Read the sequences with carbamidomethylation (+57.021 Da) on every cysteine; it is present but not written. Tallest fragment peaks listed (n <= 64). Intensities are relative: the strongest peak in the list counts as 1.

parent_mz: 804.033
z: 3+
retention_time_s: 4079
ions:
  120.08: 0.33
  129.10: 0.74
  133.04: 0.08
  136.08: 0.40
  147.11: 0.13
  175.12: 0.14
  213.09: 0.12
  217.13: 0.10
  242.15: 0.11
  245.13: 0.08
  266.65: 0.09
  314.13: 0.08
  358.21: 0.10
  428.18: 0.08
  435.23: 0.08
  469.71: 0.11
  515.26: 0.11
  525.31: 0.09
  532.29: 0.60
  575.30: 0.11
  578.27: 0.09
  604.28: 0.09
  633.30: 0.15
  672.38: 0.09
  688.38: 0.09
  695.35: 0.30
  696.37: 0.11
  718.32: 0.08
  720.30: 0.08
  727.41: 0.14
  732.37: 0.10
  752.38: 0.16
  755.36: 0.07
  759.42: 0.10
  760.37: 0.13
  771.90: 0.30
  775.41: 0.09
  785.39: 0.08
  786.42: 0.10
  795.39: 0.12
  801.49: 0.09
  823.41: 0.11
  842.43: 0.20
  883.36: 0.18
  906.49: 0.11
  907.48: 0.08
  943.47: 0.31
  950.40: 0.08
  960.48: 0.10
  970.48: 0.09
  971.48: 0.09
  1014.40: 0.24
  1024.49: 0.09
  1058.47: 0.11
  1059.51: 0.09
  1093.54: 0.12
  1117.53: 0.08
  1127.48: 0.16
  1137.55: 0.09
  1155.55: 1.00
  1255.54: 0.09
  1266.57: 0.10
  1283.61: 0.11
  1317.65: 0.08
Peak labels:
imm(F) 120.08
imm(Y) 136.08
y1 175.12
internal PD 213.09
internal IQ 242.15
y4^2+ 266.65
internal PDT 314.13
b5-NH3 428.18
y3 435.23
y4-NH3 515.26
y4 532.29
y9^2+ 578.27
y10-H2O^2+ 633.30
y5 695.35
b7 720.30
y12-H2O^2+ 755.36
y6 842.43
b8 883.36
y7 943.47
b9-CH4SO 950.40
b9 1014.40
b10 1127.48
y9-H2O 1137.55
y9 1155.55
b11 1255.54
y10-NH3 1266.57
y10 1283.61
Interpretation: GGKDSQM(+15.99)YMIQPDTFYPPYR - very high, 99%
Elemental formula: C108H156N26O33S2
Theoretical neutral mass: 2409.0770 Da
Bond coverage: 11 of 19
Source protein: Fibrinogen beta chain (fgb, A0A8C4DSN1)
Position in protein: 251-270
Taxon: Dicentrarchus labrax

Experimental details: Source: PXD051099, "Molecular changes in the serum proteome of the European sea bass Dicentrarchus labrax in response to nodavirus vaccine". The sample originates from Dicentrarchus labrax. Experimental condition: material: blood serum. Protease: trypsin. Instrument of acquisition: Orbitrap Exploris 480.